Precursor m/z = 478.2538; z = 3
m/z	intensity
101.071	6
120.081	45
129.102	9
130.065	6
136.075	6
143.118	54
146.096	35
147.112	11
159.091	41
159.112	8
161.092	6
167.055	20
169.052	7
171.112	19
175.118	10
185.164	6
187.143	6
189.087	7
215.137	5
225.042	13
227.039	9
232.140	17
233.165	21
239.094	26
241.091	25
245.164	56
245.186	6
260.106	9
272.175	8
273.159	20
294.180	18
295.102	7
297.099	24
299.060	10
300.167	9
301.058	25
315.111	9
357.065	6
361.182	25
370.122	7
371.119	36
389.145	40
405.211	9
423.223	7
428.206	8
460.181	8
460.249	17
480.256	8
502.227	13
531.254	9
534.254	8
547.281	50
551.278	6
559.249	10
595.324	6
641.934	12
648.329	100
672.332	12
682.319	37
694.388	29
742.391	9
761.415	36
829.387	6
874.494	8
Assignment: AVSDWLITSVEGR
Match confidence: 99%
Modifications: none
Formula: C63H101N17O21
Precursor error: +2.6 ppm
Share of listed intensity explained: 40%
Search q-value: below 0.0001
Protein: BOS complex subunit NCLN (NCLN, A0A8I3NGV2)
Annotation: y6 (648.329), a2 (143.118), y5 (547.281), imm W (159.091), internal-SDW (389.145), y7 (761.415), y3 (361.182), b2 (171.112), y4 (460.249), y2 (232.140), internal-SDWL (502.227), b6 (672.332), y1 (175.118), b5 (559.249), a5 (531.254), y8 (874.494)

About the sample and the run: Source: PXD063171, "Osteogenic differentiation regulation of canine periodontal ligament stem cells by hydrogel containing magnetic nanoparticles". In terms of species, the sample is from Canis lupus lupus. The protease here was trypsin. MS/MS acquired on Q Exactive.